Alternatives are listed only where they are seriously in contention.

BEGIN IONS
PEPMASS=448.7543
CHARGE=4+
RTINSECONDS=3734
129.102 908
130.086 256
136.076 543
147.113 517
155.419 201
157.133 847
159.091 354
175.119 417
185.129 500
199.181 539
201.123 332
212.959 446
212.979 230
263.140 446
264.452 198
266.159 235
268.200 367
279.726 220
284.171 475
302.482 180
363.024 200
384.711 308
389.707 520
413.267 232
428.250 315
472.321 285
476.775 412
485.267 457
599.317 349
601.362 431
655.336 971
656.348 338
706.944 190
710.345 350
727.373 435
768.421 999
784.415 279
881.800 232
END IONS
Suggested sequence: KLDAGNQLALIEELHK
Probability correct: 0.99
Mods: none
Molecular formula: C79H134N22O25
Calculated mass: 1790.9890 Da
Explained intensity: 45%
Backbone bonds with an ion: 9 of 15
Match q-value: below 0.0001
Assignments:
* 129.102 = y1-H2O+
* 130.086 = y1-NH3+
* 147.113 = y1+
* 266.159 = y2-H2O+
* 284.171 = y2+
* 384.711 = y6++
* 428.250 = b4+
* 476.775 = y8++
* 485.267 = b5+
* 599.317 = b6+
* 655.336 = y5+
* 710.345 = b7-NH3+
* 727.373 = b7+
* 768.421 = y6+

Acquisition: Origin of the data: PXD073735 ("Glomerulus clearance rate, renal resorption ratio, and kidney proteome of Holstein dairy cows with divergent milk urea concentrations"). The sample was prepared from Bos taurus. Recorded for this sample: strain: German Holstein; material: kidney cortex and medulla; medium: total mixed ration, 15% crude protein. Digestion was done with trypsin. Source instrument: Q Exactive HF.